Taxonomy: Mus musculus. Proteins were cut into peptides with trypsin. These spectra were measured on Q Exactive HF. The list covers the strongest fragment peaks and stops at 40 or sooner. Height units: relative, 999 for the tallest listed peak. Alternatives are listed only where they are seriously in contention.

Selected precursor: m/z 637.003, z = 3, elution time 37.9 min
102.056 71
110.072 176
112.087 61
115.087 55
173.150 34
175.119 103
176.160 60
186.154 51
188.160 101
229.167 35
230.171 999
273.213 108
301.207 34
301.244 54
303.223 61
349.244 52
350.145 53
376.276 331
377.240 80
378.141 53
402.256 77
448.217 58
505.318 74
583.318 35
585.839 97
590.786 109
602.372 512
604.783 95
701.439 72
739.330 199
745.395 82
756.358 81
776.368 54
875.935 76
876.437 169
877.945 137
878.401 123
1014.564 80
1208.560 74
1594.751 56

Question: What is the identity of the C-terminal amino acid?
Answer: The residue is lysine (K).

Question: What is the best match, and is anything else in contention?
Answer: [TMT6plex]-FC[Carbamidomethyl]SDRPSEVPEK[TMT6plex] (prob. 99%)

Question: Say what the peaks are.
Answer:
102.056,E immonium
112.087,R-NH3 immonium
230.171,intact tag
349.244,a(1)+
376.276,y(1)+
377.240,b(1)+
448.217,b(5)++
505.318,y(2)+
585.839,y(8)++
602.372,y(3)+
604.783,b(8)++
701.439,y(4)+
739.330,b(4)+
878.401,b(5)-NH3+
1014.564,y(7)+
1208.560,b(8)+

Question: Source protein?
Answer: Acyl-coenzyme A diphosphatase NUDT19 (Nudt19, P11930), residues 258 to 269.